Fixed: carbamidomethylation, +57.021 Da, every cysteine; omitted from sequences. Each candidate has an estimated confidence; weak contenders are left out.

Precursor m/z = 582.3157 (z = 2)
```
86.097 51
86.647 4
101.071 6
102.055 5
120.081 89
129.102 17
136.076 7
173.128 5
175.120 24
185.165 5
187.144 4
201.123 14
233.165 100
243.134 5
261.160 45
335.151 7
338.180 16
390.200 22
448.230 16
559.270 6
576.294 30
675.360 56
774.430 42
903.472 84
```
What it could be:
#1 FLEVVQLCR: 0.99
Neutral mass: 1162.617 Da
Order not shown by the fragments: F1-L2
Matched peaks: a2 233.165, immonium F 120.081, y7 903.472, y5 675.360, immonium L/I 86.097, b2 261.160, y6 774.430, y4 576.294, y1 175.120, b3 390.200, y5++ 338.180, y3 448.230, y2 335.151, y4-NH3 559.270, immonium Q 101.071, immonium E 102.055, int LE 243.134

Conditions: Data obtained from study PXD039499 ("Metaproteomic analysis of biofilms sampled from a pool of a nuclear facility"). The sample: organism: biofilm bacterial community (Sphingomonas, Caulobacter, Acidovorax); material: biofilm scraped from pool wall; setting: storage pool for radioactive materials in a nuclear facility. The protease here was trypsin. Acquisition instrument: Q Exactive HF.